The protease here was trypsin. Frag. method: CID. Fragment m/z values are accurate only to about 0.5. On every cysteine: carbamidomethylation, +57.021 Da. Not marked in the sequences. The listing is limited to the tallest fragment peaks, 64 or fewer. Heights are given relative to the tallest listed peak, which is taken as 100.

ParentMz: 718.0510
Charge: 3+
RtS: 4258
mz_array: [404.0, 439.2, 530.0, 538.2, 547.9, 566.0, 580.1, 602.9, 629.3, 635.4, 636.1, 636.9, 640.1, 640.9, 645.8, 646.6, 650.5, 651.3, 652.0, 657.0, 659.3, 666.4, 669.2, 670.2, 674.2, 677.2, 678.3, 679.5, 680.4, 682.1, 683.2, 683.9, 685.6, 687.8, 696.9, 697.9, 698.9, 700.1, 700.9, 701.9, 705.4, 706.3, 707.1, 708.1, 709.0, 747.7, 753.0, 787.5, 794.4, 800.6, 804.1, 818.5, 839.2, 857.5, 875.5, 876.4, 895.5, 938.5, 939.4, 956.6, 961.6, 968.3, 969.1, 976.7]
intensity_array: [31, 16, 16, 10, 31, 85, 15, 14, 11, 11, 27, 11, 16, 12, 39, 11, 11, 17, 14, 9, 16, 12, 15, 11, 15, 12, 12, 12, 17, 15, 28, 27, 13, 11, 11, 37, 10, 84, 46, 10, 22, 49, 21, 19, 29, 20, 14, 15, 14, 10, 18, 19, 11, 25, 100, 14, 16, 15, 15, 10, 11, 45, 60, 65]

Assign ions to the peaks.
y3 +YTR (439.2) | y4 +V (538.2) | y5 +Q (666.4) | y6 +Q (794.4) | y11++ (640.1) | y13++ +QS (747.7) | y14++ +L (804.1) | y17++ +PTF (976.7) | b6 (659.3) | b7 +Q (787.5) | b9 +SS (961.6) | b16++ or b8-NH3 (857.5)

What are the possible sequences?
VTPTFLQSSGLNLQQVYTR, 0.98

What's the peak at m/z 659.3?
That peak, m/z 659.3, is b6: the first 6 residues (VTPTFL), charge 1+.